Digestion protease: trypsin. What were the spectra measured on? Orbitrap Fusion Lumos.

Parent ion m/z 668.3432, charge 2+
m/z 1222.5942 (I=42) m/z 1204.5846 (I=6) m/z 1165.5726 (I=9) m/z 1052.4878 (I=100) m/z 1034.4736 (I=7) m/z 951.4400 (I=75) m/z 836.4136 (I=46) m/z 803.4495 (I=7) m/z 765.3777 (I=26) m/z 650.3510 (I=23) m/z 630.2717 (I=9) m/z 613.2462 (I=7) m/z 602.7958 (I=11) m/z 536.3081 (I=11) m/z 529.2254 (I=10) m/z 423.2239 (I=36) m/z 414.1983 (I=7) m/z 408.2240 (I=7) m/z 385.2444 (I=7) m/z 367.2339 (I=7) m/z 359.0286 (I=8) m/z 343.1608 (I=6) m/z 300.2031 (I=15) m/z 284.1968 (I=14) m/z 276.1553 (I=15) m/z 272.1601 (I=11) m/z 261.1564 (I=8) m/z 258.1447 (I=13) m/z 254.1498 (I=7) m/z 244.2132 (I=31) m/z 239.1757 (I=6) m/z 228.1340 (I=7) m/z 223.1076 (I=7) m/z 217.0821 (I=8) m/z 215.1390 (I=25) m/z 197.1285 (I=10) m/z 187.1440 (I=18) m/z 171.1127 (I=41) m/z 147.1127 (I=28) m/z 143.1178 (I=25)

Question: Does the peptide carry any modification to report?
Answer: The answer is no.

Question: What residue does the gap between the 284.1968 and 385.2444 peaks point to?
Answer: That is a gap of 101.0476, so it matches threonine (T) (residue mass 101.0477).

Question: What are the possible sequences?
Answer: LGLTDADNLFEK - high, 99%

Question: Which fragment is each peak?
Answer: 143.12 a2, 147.11 y1, 171.11 b2, 187.14 internal LT-28, 197.13 internal LT-18, 215.14 internal LT, 217.08 internal TD, 228.13 internal NL, 254.15 internal GLT-18, 258.14 y2-18, 272.16 internal GLT, 276.16 y2, 284.20 b3, 343.16 internal DNL, 367.23 b4-18, 385.24 b4, 414.20 internal ADNL, 423.22 y3, 536.31 y4, 602.80 y11-18^2, 650.35 y5, 765.38 y6, 836.41 y7, 951.44 y8, 1034.47 y9-18, 1052.49 y9, 1165.57 y10, 1204.58 y11-18, 1222.59 y11

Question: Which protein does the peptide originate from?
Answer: Ras guanine nucleotide exchange factor, putative (EHI_070760, C4M5T3), residues 145 to 156 (not unique: other genes encoding it, 1).

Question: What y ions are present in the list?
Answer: y1, y2, y3, y4, y5, y6, y7, y8, y9, y10 and y11.

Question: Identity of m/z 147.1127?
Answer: The peak at m/z 147.1127 is y1: the last residue (K), charge 1+.